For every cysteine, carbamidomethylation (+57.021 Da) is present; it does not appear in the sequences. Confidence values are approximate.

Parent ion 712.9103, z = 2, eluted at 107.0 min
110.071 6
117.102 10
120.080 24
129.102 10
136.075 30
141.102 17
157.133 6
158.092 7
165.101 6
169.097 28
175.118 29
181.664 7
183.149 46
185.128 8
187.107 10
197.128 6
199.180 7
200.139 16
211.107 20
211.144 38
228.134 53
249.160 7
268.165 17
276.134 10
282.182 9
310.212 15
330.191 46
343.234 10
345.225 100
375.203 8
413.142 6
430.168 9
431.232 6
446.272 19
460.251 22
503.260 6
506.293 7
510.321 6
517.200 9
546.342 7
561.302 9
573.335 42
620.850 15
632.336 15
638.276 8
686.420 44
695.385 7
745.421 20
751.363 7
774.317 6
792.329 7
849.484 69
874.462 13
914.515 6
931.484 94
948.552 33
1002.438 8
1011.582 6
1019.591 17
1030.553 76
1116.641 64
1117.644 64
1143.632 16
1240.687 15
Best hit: IAPLVGELADTLGR
Posterior probability: 99%
Elemental formula: C63H109N17O20; Calculated mass: 1423.8035 Da; Explained intensity: 34%; Backbone bonds with an ion: 11 of 13; Protein match: Bifunctional protein GlmU (glmU, P9WMN3); Location: 63-76; Neutral mass: 1423.806 Da; Order not fixed by the main ion series: I1-A2, L12-G13
Fragment assignments: 157.133 [a2]; 158.092 [y1-NH3]; 175.118 [y1]; 185.128 [b2]; 282.182 [b3]; 310.212 [int. PLV]; 345.225 [y3]; 446.272 [y4]; 561.302 [y5]; 620.850 [y12^2+]; 632.336 [y6]; 745.421 [y7]; 874.462 [y8]; 931.484 [y9]; 1030.553 [y10]; 1143.632 [y11]; 1240.687 [y12]
Likely also present: VQFQSGGNNSPAVYLLDGLR, 3+, precursor 712.37. Ions: 228.134 [b2]; 375.203 [b3]; 460.251 [y4]; 503.260 [b4]; 573.335 [y5]; 686.420 [y6]; 849.484 [y7]; 948.552 [y8]; 1019.591 [y9]; 1116.641 [y10]

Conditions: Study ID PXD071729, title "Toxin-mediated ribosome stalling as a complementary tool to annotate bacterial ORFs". The sample was prepared from Mycobacterium tuberculosis H37Rv. Digestion enzyme: trypsin. Analysis was carried out on Orbitrap Eclipse.